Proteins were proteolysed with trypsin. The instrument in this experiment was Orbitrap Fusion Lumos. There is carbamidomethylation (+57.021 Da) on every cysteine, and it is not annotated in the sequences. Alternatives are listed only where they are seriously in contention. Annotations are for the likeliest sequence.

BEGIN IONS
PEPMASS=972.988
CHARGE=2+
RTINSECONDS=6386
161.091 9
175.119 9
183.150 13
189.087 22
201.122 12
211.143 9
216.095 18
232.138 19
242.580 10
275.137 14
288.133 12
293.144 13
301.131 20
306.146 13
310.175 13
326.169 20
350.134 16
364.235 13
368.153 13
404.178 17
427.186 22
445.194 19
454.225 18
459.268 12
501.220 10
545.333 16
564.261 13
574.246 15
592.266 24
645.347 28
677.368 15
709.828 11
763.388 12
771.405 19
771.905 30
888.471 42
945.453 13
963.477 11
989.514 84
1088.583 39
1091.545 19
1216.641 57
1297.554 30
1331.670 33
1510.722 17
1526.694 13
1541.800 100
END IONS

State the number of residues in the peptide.
It has 18 residues.

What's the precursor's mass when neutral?
1943.961 Da [(m/z − 1.00728) × 2].

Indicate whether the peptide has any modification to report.
None to report.

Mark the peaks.
y1 = 175.119 | y2 = 232.138 | y4 = 459.268 | y5 = 645.347 | y8 = 888.471 | y9 = 989.514 | y10 = 1088.583 | y11 = 1216.641 | y12 = 1331.670 | y14 = 1541.800 | y14++ = 771.405 | b2 = 189.087 | b4 = 404.178 | a2 = 161.091 | PL-CO internal = 183.150 | VT internal = 201.122 | PL internal = 211.143 | WN internal = 301.131 | PLD internal = 326.169 | y14++ isotope = 771.905

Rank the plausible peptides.
STSQPLDQVTGSVWNLGR
Estimated confidence: 99%

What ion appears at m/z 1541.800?
m/z 1541.800 is y14: the last 14 residues (PLDQVTGSVWNLGR), charge 1+.

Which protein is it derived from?
Methylmalonyl-CoA epimerase, mitochondrial (MCEE, Q96PE7), residues 30 to 47.

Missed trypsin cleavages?
No.

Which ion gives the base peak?
m/z 1541.800 is identified as y14, representing the last 14 residues (PLDQVTGSVWNLGR), charge 1+.